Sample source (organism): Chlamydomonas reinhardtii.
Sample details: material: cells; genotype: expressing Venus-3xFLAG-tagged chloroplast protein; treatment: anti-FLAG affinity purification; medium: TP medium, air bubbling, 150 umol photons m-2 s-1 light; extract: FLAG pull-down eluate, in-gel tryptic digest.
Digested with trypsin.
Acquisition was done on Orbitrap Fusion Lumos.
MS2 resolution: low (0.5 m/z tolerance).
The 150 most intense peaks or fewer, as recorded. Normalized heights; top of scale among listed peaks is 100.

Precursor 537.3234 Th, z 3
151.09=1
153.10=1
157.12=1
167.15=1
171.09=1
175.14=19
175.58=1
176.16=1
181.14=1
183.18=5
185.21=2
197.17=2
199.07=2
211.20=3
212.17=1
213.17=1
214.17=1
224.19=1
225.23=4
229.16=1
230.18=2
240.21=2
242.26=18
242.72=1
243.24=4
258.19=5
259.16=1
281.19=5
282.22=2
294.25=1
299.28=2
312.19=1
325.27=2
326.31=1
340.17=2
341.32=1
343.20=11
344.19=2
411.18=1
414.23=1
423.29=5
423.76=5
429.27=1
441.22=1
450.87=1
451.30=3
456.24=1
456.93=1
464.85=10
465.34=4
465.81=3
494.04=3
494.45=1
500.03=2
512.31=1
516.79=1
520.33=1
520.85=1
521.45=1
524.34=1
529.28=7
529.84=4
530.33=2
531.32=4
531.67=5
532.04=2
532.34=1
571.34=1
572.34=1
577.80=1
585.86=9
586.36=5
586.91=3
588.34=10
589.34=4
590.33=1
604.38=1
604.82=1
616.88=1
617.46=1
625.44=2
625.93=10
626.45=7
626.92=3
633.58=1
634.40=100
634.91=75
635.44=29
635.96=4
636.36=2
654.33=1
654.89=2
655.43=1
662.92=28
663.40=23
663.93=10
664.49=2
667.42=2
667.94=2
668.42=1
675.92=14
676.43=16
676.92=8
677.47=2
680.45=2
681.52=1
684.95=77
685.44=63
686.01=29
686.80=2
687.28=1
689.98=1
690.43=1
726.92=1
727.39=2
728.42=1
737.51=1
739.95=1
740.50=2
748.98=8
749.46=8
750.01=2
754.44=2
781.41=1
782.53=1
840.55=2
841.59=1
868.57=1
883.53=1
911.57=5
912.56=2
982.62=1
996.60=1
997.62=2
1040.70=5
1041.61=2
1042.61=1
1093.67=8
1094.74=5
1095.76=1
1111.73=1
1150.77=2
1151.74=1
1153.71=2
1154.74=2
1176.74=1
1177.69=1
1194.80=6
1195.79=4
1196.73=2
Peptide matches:
1) LKTPLEALRPGMKR	confident
Modified residues: none | Elemental formula: C71H128N22O18S | Calculated monoisotopic mass: 1608.9498 Da | Matched intensity: 34% | Cleavages seen: 8 of 13 | Organism: Chlamydomonas reinhardtii | Neutral mass: 1608.948 Da
Assigned peaks:
175.14 → y1
225.23 → b2-NH3
242.26 → b2
343.20 → b3
464.85 → y8++
529.28 → y9++
585.86 → y10++
588.34 → y5
589.34 → y5 isotope
634.40 → y11++
675.92 → y12-H2O++
684.95 → y12++
748.98 → y13++